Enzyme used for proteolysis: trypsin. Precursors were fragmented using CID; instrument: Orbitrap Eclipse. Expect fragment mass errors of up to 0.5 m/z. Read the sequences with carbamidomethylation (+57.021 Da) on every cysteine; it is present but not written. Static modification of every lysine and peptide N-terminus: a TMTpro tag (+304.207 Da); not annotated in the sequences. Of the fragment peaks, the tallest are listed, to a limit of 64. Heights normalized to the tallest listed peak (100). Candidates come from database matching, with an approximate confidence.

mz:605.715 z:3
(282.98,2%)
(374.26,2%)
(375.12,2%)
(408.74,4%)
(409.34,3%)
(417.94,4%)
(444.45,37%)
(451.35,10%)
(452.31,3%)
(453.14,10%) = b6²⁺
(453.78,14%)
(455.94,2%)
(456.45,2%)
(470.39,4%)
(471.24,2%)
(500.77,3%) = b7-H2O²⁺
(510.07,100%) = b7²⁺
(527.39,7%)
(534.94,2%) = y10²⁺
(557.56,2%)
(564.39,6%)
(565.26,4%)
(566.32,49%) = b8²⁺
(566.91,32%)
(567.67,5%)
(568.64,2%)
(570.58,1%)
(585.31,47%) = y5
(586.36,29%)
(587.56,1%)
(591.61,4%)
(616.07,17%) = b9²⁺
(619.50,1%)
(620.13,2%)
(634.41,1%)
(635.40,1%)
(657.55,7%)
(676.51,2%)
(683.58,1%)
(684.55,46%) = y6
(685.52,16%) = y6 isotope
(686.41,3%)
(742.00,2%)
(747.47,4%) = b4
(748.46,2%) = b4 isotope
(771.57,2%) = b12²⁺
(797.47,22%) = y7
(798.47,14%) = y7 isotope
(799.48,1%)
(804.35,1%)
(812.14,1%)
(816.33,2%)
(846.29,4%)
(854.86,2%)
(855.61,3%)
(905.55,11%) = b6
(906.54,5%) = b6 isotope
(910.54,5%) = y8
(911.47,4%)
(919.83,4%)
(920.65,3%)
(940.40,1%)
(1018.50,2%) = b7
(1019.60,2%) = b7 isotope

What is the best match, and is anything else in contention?
SEILSAILVPLTVR, secure

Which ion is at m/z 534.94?
The peak at m/z 534.94 is y10²⁺: the last 10 residues (SAILVPLTVR), charge 2+.

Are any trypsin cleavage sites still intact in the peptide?
No, none.